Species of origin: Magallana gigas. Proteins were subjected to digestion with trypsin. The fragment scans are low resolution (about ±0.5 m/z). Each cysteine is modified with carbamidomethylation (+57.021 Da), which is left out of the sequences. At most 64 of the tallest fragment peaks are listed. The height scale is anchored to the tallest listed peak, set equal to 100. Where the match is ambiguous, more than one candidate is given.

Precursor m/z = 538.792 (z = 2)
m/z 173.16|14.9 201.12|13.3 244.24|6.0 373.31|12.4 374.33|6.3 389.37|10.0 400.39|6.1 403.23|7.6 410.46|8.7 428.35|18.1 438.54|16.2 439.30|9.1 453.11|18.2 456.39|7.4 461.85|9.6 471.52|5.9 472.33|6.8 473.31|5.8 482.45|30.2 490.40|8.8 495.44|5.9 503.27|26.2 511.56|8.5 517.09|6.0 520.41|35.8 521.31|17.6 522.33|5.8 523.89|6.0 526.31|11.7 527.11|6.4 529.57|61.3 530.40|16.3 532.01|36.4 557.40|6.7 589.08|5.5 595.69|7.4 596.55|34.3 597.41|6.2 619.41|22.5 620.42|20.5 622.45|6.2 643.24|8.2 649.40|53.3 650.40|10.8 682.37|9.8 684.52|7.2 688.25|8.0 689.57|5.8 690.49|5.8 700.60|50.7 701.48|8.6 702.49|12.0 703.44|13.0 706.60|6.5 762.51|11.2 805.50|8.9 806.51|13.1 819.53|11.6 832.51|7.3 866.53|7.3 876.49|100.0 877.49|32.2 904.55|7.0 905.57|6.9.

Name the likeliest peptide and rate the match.
SLGGLEMTLR (firm, 99%)

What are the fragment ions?
173.16	a2
201.12	b2
389.37	y3
400.39	a5
410.46	y7++
428.35	b5
495.44	y9++
503.27	y4-NH3
520.41	y4
529.57	p-H2O++
557.40	b6
649.40	y5
650.40	y5 isotope
762.51	y6
819.53	y7
876.49	y8
877.49	y8 isotope